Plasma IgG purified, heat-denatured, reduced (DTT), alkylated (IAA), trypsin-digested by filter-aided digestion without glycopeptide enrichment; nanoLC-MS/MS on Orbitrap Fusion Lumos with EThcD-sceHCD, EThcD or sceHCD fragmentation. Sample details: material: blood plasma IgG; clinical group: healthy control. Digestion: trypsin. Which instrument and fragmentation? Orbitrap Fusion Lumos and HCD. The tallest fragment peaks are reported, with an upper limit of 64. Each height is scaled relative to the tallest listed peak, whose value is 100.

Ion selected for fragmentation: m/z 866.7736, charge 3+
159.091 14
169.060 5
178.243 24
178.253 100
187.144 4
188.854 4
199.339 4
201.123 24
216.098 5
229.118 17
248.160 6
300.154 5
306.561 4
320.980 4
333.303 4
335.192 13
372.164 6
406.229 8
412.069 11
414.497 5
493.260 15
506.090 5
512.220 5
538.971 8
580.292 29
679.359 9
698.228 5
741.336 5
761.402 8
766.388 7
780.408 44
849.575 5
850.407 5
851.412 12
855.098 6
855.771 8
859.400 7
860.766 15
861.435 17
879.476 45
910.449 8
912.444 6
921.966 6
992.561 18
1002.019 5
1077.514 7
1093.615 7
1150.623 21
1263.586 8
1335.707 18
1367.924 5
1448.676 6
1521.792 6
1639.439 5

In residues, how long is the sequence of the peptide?
Residue count: 24.

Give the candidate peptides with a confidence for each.
RDTAMFFAHWGQGTLVTVSSASTK (90%)

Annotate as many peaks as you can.
879.476 y9; 780.408 y8; 580.292 y6; 201.123 int(VT); 1150.623 y12; 992.561 y10; 1335.707 y14; 493.260 y5; 860.766 prec-H2O+++; 335.192 y3; 679.359 y7; 761.402 y15++; 406.229 y4; 1093.615 y11; 372.164 int(WGQ); 248.160 y2; 1521.792 y15

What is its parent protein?
Immunoglobulin gamma-1 heavy chain (P0DOX5), residues 100 to 123.

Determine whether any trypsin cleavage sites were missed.
The sequence shows 1: after R1.